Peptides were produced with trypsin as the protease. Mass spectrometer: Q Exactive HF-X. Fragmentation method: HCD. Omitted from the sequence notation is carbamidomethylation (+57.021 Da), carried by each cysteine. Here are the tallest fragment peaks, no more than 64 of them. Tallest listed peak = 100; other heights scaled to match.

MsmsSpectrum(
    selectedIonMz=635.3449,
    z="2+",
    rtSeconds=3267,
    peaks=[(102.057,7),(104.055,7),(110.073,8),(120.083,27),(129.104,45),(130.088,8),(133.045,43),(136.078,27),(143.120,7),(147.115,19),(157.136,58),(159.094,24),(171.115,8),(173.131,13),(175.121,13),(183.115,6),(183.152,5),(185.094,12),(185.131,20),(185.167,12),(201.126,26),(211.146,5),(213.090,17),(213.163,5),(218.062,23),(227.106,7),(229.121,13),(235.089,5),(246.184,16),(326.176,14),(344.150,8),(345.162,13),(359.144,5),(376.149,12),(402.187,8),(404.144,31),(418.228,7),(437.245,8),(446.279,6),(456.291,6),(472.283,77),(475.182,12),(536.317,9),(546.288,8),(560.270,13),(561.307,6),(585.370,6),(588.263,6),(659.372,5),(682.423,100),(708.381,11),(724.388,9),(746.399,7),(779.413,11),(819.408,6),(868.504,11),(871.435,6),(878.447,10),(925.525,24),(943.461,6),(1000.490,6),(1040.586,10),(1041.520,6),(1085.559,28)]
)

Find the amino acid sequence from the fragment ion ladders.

The precursor is at m/z 635.3449, its charge is 2+, and its neutral mass is 1268.675 Da.

Stepping through the y ions from the C-terminus, beginning from water plus a proton (19.018):
y1 147.115: +128.097 = K
y2 246.184: +99.069 = V
y4 472.283: +226.099 = a gap, perhaps E + P
y5 585.370: +113.087 = L/I
y6 682.423: +97.053 = P
y7 868.504: +186.081 = W
y8 925.525: +57.021 = G
y9 1085.559: +160.034 = C(+57.02)
From the last y ion to the whole peptide (MH+): 184.12 = a gap, perhaps A + L/I

From a start of one proton (1.007), the b ions read from the N-terminal end:
b2 185.131: +184.124 = a gap, perhaps A + L/I
b3 345.162: +160.031 = C(+57.02)
b4 402.187: +57.025 = G
b5 588.263: +186.076 = W

That gives (184.124 Da)CGWPL(226.099 Da)VK; these steps do not settle the rest. L is written for L/I.

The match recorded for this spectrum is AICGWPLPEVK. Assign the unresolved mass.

AI accounts for the 184.124 gap (calc. 184.121).
PE accounts for the 226.099 gap (calc. 226.095).
Whole peptide: calculated 1268.659 Da, measured 1268.675.

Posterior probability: 99%
Peak annotations:
imm. E 102.057
y1-H2O 129.104
y1-NH3 130.088
imm. C(cam) 133.045
y1 147.115
a2 157.136
imm. W 159.094
int(PL-CO) 183.152
b2 185.131
int(PL) 211.146
int(CG) 218.062
int(PE) 227.106
y2 246.184
int(PEV) 326.176
b3 345.162
b4 402.187
int(CGW) 404.144
int(PLPE) 437.245
y4 472.283
int(PLPEV) 536.317
a5 560.270
y5 585.370
b5 588.263
y6 682.423
y7 868.504
y8 925.525
y9 1085.559
Apparently also in the isolation window: LDDFAFDLSAR (2+), giving y1 175.121, b2 229.121, b3 344.150, y4 446.279, y5 561.307, y6 708.381, y7 779.413, y9 1041.520